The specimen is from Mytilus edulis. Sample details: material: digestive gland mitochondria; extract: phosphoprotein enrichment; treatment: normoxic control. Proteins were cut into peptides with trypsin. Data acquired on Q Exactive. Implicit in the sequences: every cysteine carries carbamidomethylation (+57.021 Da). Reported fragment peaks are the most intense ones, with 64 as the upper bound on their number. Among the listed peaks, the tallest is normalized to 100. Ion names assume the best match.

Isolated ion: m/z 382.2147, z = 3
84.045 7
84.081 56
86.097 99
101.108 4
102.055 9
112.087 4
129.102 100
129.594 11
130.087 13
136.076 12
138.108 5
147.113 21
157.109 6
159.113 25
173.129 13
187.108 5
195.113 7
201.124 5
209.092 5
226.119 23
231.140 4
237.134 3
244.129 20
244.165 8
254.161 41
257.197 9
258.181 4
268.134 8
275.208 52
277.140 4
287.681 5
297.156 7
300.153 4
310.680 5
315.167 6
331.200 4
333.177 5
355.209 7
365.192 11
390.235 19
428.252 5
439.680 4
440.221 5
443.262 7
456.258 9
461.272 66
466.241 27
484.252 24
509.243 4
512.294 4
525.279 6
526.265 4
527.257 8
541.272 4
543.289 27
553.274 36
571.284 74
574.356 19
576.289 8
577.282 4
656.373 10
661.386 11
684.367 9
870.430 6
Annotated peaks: 84.045 is imm(E-H2O) | 84.081 is imm(K-NH3) | 86.097 is imm(L/I) | 101.108 is imm(K) | 102.055 is imm(E) | 112.087 is imm(R-NH3) | 129.102 is y1-H2O | 129.594 is y2-NH3++ | 130.087 is y1-NH3 | 138.108 is y2++ | 147.113 is y1 | 173.129 is internal-SL-CO | 187.108 is y3-NH3++ | 201.124 is internal-SL | 231.140 is y4++ | 237.134 is b2-NH3 | 244.129 is internal-DK | 254.161 is b2 | 257.197 is y2-H2O | 258.181 is y2-NH3 | 275.208 is y2 | 277.140 is b5-H2O++ | 287.681 is y5++ | 300.153 is internal-LAD | 315.167 is internal-ADK | 331.200 is y6++ | 355.209 is a3 | 365.192 is b3-H2O | 390.235 is y3 | 428.252 is internal-LADK | 443.262 is y4-H2O | 456.258 is a4 | 461.272 is y4 | 466.241 is b4-H2O | 484.252 is b4 | 543.289 is a5 | 553.274 is b5-H2O | 571.284 is b5 | 574.356 is y5 | 656.373 is a6 | 661.386 is y6 | 684.367 is b6 | 870.430 is b8
Candidates:
  RPETSLADKK, probability 99%
Modified residues: none; Formula: C48H85N15O17; Monoisotopic mass: 1143.6248 Da; Share of listed intensity explained: 85%; Cleavages seen: 7 of 9; Protein: SHSP domain-containing protein (MEDL_36713, A0A8S3SYN5); Residues: 54-63; Taxon: Mytilus edulis; Measured neutral mass: 1143.622 Da; Order taken from the database: R1-P2, E3-T4